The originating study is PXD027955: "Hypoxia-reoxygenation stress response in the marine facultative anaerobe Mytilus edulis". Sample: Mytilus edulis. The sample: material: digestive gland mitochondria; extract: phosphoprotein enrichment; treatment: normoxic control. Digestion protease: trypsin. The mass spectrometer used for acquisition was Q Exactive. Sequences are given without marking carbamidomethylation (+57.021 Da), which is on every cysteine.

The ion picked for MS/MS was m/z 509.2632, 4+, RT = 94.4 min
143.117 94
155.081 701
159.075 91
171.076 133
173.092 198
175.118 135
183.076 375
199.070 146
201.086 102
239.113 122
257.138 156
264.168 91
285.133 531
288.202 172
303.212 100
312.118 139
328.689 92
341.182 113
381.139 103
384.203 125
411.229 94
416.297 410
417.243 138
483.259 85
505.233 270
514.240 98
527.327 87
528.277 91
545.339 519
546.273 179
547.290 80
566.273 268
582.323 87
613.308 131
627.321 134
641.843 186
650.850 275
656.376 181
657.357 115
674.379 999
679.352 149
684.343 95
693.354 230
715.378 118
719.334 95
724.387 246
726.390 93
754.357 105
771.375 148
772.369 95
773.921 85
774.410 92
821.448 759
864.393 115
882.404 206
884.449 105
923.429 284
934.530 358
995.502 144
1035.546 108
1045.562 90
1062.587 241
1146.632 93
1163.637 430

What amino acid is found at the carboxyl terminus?
Lysine, written K.

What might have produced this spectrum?
EAESAVFHTQLFEELRK - 99%

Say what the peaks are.
674.379 is y(5)+, 821.448 is y(6)+, 285.133 is internal FH, 545.339 is y(4)+, 1163.637 is y(9)+, 416.297 is y(3)+, 183.076 is b(2)-H2O+, 934.530 is y(7)+, 650.850 is y(10)++, 724.387 is y(11)++, 1062.587 is y(8)+, 173.092 is a(2)+, 641.843 is y(10)-H2O++, 656.376 is y(5)-H2O+, 257.138 is internal FH-CO, 312.118 is b(3)-H2O+, 384.203 is internal VFH, 239.113 is internal HT, 715.378 is y(11)-H2O++, 657.357 is y(5)-NH3+, 201.086 is b(2)+, 303.212 is y(2)+, 514.240 is internal FHTQ, 411.229 is y(6)++, 328.689 is y(5)-H2O++, 528.277 is internal EELR, 159.075 is internal SA, 264.168 is y(4)-H2O++, 1045.562 is y(8)-NH3+, 527.327 is y(4)-H2O+, 582.323 is y(9)++, 483.259 is y(11)+++, 773.921 is y(12)++

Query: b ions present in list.
b2.

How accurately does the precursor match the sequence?
Compared with the calculated m/z (509.2627), the error amounts to +0.9 ppm.